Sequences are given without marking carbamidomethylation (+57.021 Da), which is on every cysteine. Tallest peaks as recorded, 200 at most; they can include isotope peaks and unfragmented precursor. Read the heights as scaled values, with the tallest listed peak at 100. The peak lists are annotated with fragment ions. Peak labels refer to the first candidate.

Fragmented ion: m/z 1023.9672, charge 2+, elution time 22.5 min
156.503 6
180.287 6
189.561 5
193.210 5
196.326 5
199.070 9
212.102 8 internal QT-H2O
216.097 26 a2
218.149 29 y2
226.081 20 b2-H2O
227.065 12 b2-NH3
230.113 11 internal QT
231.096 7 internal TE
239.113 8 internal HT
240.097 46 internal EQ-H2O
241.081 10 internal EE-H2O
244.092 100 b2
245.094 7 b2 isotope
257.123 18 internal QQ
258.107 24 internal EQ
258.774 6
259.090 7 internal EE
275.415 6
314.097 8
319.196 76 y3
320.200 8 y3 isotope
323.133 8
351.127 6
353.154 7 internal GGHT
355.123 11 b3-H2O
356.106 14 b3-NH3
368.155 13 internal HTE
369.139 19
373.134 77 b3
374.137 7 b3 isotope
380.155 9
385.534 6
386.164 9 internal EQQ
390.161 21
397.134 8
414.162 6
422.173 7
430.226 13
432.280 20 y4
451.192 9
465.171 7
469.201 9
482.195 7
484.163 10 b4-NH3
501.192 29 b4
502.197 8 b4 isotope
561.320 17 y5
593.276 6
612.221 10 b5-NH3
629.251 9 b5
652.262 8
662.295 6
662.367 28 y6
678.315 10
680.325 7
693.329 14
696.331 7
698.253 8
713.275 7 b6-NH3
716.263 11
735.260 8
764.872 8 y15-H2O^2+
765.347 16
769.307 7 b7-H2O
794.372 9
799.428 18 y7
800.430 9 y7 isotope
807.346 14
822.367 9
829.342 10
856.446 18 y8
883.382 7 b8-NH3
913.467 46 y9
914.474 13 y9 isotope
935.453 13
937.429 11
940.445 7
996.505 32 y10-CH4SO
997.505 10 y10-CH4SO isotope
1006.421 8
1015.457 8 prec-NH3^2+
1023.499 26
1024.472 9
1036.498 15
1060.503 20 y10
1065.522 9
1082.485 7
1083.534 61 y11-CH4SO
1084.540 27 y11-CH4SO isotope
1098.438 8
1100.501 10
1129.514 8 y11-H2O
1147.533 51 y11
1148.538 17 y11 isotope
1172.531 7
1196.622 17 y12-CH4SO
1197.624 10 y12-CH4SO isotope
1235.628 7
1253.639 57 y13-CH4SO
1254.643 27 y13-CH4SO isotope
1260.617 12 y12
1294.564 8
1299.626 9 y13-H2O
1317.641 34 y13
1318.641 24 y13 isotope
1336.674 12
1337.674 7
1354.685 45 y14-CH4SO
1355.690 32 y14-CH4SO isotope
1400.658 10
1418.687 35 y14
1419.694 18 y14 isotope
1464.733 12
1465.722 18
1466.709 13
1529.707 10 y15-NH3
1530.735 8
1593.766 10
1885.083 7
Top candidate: NEEQQTGLSM[+15.9949]GGHTEITAK (confident)
Matched intensity: 71% | Cleavages seen: 16 of 18 | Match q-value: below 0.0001 | Protein: 3-ketoacyl-CoA thiolase (Fjoh_3321, A5FEN3) | Position in protein: 170-188

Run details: This sample is of Flavobacterium johnsoniae UW101 origin. The sample: strain: UW101; material: soluble fraction; extract: SDS-PAGE gel bands, trypsin digest. Digest: trypsin. Data were collected on Orbitrap Fusion Lumos.